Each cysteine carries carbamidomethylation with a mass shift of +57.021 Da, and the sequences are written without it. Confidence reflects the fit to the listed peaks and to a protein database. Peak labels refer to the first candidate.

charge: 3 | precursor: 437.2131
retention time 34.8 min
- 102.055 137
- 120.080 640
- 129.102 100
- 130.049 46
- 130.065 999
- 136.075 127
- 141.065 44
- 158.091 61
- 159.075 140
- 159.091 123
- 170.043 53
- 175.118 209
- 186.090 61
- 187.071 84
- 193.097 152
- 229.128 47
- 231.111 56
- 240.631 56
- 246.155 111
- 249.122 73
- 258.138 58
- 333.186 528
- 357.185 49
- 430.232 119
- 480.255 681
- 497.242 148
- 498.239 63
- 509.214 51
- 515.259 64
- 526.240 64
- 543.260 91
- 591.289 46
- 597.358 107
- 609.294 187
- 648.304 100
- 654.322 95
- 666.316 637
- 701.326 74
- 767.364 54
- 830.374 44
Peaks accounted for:
y1	175.118
y2	246.155
y3	333.186
y4	480.255
y4++	240.631
y5	609.294
y6	666.316
y7	767.364
b3	357.185
b4	543.260
b6	701.326
b7	830.374
y1-NH3	158.091
y2-NH3	229.128
y5-H2O	591.289
y6-H2O	648.304
b4-NH3	526.240
int. TG-H2O	141.065
int. TG	159.075
int. GE	187.071
Imm-E	102.055
Imm-F	120.080
Imm-W	159.091
Proposed sequence: KNNWTGEFSAR, confident
Mods: none
Chemical formula: C57H84N18O18
Calculated monoisotopic mass: 1308.6211 Da
Matched intensity: 64%
Bond coverage: 8 of 10
Protein match: BRISC and BRCA1-A complex member 2 (BABAM2, Q9NXR7)
Protein positions: 162-172
Organism: Homo sapiens
Precursor neutral mass: 1308.617 Da

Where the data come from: The sample was prepared from Homo sapiens. Sample details: extract: whole proteome; method: triplex SILAC (light/medium/heavy), basic reversed-phase fractionation, Q Exactive; silac mix: light lenalidomide 1 uM, medium lenalidomide 10 uM, heavy DMSO; fraction: 22. Proteolysis was carried out with trypsin. Ions fragmented via HCD.